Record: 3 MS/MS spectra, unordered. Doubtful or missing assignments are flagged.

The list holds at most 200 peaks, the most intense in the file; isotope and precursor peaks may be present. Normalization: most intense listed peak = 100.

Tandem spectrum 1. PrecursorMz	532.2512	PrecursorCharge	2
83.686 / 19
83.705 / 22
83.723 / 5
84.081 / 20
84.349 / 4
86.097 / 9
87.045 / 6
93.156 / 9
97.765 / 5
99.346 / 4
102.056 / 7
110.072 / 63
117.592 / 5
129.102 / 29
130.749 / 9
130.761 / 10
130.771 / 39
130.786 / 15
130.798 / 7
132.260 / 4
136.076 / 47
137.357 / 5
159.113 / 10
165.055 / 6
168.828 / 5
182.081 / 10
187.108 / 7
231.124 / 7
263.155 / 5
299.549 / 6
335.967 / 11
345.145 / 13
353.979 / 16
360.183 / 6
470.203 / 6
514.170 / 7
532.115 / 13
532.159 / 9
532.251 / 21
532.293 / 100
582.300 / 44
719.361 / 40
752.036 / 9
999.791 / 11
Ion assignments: none made
Call: no confident match

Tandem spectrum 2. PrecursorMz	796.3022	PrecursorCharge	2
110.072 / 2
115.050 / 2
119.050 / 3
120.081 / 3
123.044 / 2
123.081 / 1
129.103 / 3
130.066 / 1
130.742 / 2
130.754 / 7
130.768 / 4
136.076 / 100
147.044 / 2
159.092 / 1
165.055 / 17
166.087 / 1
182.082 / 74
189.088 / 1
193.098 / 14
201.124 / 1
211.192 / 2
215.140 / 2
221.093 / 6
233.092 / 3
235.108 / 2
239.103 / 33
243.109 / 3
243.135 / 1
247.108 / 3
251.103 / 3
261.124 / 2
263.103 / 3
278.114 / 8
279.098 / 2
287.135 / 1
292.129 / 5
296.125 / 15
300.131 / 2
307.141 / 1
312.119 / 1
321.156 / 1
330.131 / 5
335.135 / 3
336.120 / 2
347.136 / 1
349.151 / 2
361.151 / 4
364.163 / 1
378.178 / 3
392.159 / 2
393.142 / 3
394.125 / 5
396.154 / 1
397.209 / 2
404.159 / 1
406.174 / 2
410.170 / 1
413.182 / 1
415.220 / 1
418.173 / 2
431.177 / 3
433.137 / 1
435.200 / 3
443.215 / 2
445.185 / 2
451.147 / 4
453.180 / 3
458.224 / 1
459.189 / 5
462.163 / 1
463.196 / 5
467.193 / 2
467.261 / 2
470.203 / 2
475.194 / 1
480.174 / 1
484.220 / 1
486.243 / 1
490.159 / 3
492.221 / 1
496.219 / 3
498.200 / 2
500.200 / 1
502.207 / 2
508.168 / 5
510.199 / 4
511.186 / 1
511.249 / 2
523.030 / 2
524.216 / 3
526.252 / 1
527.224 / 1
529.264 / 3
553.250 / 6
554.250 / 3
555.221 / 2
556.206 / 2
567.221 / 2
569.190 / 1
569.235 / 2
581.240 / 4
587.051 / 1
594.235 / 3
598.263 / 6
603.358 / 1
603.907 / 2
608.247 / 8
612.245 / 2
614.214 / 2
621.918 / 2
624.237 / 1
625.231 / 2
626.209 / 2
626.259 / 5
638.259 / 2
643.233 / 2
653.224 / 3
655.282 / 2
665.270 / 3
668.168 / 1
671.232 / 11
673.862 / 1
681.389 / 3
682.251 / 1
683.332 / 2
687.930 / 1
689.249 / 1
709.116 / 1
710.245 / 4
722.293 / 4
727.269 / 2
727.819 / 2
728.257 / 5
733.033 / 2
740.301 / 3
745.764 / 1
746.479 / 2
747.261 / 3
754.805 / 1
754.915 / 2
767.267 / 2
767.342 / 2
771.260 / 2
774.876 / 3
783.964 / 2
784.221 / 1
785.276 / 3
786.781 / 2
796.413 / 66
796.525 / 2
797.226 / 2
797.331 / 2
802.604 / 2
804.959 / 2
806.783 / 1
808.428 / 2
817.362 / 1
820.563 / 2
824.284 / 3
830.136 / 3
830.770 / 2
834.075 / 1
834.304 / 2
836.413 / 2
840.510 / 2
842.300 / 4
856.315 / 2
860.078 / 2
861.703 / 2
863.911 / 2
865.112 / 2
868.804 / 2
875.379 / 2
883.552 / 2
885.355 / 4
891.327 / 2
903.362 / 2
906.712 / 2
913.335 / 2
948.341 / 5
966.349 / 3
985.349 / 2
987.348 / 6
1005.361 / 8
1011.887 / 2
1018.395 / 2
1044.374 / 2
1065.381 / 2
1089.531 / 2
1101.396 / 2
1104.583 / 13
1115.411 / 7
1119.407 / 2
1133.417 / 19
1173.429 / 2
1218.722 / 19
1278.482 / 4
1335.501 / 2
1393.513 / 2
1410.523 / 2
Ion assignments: 115.050 = internal GG, 136.076 = imm. Y, 182.082 = y1, 221.093 = y2-H2O, 235.108 = internal AY, 239.103 = y2, 251.103 = internal YD-CO, 278.114 = y3-H2O, 279.098 = internal YD, 292.129 = b3, 296.125 = y3, 321.156 = a4, 335.135 = internal YGGG, 336.120 = internal GYD, 349.151 = b4, 378.178 = a5, 393.142 = internal GGYD, 394.125 = internal YDD, 406.174 = b5, 435.200 = a6, 445.185 = b6-H2O, 451.147 = internal GYDD, 459.189 = y4, 463.196 = b6, 556.206 = y5-H2O, 598.263 = a7, 608.247 = b7-H2O, 626.259 = b7, 665.270 = b8-H2O, 671.232 = y6-H2O, 689.249 = y6, 722.293 = b9-H2O, 740.301 = b9, 834.304 = y7-H2O, 885.355 = b10-H2O, 891.327 = y8-H2O, 903.362 = b10, 948.341 = y9-H2O, 966.349 = y9, 1018.395 = b11, 1115.411 = b12-H2O, 1133.417 = b12, 1278.482 = b13-H2O, 1335.501 = b14-H2O, 1410.523 = b15
Call: GAYGGGYGGYDDYGGY (0.99)
Mass error: -0.0 ppm
Intensity explained: 47%

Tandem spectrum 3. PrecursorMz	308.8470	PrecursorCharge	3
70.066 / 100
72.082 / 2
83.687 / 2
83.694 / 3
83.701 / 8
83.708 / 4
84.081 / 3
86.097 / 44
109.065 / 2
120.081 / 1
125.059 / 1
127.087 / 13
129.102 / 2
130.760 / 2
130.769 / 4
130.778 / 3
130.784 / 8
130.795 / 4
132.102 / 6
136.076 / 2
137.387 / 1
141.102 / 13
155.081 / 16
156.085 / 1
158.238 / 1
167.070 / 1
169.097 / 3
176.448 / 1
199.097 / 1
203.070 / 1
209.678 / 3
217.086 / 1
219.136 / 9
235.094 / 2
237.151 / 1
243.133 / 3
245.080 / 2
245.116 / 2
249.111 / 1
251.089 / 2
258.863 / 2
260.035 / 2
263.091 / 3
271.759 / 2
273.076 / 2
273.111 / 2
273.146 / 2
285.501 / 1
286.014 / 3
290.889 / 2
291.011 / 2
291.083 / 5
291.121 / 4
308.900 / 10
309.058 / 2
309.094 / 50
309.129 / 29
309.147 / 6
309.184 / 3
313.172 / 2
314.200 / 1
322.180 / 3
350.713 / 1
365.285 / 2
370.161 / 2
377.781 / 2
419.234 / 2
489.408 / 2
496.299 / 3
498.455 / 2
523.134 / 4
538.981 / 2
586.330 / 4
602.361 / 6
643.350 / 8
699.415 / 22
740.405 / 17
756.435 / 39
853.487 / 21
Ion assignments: none made
Call: not identified

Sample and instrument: Origin (species): Homo sapiens. About 98 million thawed leukemic blasts were snap-frozen. MHC class I peptides were immunopurified and analysed by label-free LC-MS/MS on a Q Exactive HF, mostly in two technical replicates per sample. No digest: the peptides were measured without adding a protease. Acquisition instrument: Q Exactive HF.